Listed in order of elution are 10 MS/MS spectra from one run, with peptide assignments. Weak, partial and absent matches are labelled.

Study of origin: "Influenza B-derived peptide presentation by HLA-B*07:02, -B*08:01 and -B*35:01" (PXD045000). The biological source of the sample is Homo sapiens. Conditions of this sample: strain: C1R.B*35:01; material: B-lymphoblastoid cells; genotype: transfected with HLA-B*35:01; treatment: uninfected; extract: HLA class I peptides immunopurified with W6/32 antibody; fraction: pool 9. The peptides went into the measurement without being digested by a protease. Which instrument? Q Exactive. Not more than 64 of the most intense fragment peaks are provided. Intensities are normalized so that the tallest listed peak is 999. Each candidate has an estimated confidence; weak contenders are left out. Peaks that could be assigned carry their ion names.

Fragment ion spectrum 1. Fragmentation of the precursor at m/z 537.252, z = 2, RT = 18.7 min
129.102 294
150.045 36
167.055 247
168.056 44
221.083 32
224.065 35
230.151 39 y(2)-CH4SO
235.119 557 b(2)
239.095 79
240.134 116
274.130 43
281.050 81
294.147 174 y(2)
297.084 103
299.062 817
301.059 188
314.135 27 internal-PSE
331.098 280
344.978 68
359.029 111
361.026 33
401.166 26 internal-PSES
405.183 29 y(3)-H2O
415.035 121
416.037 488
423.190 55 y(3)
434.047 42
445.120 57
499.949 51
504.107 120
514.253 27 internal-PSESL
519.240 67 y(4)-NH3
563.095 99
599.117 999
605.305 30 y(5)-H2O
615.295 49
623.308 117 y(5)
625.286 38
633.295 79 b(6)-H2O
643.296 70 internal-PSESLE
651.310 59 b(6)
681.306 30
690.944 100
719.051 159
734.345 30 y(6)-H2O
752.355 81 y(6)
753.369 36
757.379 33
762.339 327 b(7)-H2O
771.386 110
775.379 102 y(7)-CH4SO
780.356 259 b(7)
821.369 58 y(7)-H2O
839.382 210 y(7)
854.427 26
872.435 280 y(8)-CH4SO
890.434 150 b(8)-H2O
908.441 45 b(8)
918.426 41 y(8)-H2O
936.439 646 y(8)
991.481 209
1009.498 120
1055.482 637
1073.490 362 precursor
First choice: HPSESLEKM[Oxidation]
Match confidence: firm
Other possibilities: n/a
PTMs: oxidation on M9
Intensity explained: 39%
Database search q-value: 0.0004
Protein: PI-PLC X domain-containing protein 1 (PLCXD1, Q9NUJ7)
Species: Homo sapiens
Measured neutral mass: 1072.489 Da

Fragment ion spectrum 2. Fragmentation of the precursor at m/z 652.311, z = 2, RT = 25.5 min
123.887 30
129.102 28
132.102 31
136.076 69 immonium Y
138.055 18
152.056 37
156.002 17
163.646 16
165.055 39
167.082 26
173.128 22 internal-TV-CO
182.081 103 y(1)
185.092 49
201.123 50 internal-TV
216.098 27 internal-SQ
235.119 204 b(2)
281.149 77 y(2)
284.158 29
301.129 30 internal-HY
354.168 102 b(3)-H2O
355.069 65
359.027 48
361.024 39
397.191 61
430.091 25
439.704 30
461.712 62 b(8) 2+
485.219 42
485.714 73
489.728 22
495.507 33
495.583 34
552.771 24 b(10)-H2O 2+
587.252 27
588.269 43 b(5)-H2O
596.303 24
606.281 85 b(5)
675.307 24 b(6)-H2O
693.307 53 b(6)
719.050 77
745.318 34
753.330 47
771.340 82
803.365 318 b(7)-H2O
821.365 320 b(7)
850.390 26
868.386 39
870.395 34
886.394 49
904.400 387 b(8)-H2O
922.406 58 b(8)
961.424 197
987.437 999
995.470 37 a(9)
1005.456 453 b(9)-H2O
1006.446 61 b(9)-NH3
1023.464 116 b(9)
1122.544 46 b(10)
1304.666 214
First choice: HPHYASQTTVY
Match confidence: firm
Other possibilities: n/a
PTMs: none
Intensity explained: 51%
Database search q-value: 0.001
Protein: Kinesin-like protein KIF14 (KIF14, Q15058)
Species: Homo sapiens
Measured neutral mass: 1302.607 Da

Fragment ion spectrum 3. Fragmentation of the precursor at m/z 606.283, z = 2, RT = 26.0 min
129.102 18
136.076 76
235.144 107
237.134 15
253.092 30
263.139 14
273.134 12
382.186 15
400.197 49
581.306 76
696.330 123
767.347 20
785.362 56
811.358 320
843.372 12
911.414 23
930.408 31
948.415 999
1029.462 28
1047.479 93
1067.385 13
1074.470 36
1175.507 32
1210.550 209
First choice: unassigned
Measured neutral mass: 1210.551 Da
Part of the spectrum fits: YVHDDGRVSY, 2+, precursor 605.78. Ions: b(2) 263.139, b(3) 400.197, y(5) 581.306, y(6) 696.330, y(7) 811.358, b(7) 843.372, y(8) 948.415, y(9) 1047.479

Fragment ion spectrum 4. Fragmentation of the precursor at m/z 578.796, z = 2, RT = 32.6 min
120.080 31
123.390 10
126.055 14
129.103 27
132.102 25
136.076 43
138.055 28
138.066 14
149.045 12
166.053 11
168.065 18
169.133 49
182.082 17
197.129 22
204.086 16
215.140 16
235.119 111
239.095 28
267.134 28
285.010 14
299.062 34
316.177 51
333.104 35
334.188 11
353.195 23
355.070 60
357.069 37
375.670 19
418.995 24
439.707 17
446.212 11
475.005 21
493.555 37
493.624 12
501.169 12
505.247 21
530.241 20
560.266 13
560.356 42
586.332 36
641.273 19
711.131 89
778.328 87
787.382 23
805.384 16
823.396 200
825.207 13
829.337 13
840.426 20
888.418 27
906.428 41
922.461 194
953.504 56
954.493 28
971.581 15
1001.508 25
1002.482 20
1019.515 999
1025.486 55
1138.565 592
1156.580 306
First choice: unknown
Measured neutral mass: 1155.577 Da

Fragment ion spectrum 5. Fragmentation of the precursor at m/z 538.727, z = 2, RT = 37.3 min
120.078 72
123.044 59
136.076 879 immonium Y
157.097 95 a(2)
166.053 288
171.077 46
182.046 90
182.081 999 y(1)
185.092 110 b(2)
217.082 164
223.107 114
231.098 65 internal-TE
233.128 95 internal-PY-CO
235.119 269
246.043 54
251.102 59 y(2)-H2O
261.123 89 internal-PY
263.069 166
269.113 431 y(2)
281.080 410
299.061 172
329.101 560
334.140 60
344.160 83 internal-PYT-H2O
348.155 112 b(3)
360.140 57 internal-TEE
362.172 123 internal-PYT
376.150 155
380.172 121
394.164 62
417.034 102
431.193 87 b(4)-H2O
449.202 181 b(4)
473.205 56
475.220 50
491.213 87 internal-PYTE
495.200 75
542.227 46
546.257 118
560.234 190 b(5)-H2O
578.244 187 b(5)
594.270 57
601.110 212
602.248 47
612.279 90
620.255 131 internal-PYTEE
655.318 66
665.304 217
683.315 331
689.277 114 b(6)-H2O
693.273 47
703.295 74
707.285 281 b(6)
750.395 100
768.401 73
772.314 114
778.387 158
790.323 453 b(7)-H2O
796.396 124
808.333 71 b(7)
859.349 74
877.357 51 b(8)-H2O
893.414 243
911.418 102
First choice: SPYTEETSY
Match confidence: firm
Other possibilities: n/a
PTMs: none
Intensity explained: 48%
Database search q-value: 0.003
Protein: Origin recognition complex subunit 2 (ORC2, Q13416)
Species: Homo sapiens
Measured neutral mass: 1075.439 Da
Probable second peptide in the scan: HPYDVAIDM[Oxidation], 2+, precursor 538.74. Ions: y(1) 166.053, b(2) 235.119, y(2) 281.080, y(3) 394.164, b(5) 612.279, b(6) 683.315, b(7) 796.396

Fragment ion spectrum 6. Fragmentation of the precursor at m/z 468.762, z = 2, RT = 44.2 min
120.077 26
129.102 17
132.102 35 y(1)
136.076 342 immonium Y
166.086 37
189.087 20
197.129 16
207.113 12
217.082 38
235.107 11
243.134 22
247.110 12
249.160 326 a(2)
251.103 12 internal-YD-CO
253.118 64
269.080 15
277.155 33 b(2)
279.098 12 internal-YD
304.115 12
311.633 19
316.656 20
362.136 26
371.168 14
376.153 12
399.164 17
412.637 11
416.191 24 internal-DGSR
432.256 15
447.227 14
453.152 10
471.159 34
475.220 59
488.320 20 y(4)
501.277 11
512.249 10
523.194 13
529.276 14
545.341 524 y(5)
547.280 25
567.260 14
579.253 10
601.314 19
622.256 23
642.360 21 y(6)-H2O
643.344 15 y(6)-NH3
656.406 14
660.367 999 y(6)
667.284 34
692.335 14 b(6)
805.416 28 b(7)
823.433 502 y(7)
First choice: LYDGSRLL
Match confidence: good
Other possibilities: n/a
PTMs: none
Intensity explained: 80%
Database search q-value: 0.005
Protein: von Willebrand factor A domain-containing protein 8 (VWA8, A3KMH1)
Species: Homo sapiens
Measured neutral mass: 935.509 Da

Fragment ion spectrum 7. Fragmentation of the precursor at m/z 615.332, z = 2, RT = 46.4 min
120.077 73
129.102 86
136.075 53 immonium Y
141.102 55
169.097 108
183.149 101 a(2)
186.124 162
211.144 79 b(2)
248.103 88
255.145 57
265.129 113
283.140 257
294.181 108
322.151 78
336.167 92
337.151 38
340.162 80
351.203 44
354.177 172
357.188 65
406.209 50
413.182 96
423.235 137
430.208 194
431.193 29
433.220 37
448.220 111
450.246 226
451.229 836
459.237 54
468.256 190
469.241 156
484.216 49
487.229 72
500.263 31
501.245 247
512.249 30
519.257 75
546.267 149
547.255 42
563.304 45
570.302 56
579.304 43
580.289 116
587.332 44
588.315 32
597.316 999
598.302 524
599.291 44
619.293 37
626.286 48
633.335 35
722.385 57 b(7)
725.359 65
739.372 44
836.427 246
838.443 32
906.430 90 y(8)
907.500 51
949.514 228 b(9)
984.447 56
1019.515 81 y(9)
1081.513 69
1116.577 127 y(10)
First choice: LPLSSSHLNVY
Match confidence: good
Other possibilities: n/a
PTMs: none
Intensity explained: 10%
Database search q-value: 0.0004
Protein: Transcription factor EB (TFEB, P19484)
Species: Homo sapiens
Measured neutral mass: 1228.649 Da

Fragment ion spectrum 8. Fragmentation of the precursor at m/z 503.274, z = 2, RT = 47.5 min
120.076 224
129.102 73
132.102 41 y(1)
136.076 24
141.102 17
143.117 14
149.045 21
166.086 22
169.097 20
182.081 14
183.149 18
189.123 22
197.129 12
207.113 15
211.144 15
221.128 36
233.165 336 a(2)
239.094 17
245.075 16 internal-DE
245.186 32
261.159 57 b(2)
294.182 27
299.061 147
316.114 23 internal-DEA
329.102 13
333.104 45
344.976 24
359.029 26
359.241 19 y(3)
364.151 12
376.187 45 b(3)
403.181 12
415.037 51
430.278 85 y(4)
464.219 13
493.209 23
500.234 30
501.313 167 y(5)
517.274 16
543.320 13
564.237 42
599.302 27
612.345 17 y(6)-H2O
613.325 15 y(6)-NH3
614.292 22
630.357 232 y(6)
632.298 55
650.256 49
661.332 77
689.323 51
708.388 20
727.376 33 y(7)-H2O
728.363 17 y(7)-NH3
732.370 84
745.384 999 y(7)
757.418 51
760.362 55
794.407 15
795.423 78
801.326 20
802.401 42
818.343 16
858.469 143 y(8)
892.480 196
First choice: FLDEAAARL
Match confidence: firm
Other possibilities: n/a
PTMs: none
Intensity explained: 54%
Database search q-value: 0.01
Protein: 6-phosphogluconolactonase (PGLS, O95336)
Species: Homo sapiens
Measured neutral mass: 1004.533 Da

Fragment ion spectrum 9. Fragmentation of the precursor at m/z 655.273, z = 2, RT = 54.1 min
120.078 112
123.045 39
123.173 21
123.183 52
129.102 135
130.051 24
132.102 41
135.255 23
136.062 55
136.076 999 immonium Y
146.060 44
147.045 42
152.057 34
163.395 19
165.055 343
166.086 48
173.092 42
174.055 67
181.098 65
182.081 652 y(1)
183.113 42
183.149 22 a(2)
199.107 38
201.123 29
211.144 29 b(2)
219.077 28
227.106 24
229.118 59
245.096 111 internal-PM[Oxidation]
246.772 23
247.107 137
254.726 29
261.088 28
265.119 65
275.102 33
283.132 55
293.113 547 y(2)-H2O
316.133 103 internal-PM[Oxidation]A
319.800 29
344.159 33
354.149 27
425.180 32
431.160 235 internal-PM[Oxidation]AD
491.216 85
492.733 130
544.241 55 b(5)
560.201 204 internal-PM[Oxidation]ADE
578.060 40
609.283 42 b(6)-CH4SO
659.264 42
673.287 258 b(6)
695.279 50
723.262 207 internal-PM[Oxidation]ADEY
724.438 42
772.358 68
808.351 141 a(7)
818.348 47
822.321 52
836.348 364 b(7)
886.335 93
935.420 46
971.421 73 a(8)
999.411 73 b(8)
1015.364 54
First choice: IPM[Oxidation]ADEYYEY
Match confidence: good
Other possibilities: n/a
PTMs: oxidation on M3
Intensity explained: 61%
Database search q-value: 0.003
Protein: Protein FAM13C (FAM13C, Q8NE31)
Species: Homo sapiens
Measured neutral mass: 1308.531 Da

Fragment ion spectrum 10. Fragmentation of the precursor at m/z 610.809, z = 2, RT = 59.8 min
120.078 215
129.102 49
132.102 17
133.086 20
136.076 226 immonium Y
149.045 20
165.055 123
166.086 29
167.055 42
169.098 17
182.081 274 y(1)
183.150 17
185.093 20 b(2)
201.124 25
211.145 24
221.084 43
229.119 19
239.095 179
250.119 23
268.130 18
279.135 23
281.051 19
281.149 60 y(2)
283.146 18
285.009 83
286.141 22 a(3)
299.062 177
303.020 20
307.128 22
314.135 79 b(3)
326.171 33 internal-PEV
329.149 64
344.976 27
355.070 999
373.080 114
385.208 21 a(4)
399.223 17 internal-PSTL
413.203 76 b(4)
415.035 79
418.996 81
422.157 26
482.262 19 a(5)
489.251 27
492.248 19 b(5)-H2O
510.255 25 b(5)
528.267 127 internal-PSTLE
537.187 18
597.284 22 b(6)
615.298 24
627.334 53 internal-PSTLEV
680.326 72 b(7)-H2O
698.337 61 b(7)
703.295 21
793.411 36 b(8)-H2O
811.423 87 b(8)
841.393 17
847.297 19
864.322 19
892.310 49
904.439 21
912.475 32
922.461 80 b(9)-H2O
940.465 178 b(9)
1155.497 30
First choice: SPEVPSTLEVY
Match confidence: firm
Other possibilities: n/a
PTMs: none
Intensity explained: 36%
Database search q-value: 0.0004
Protein: Interleukin-21 receptor (IL21R, Q9HBE5)
Species: Homo sapiens
Measured neutral mass: 1219.603 Da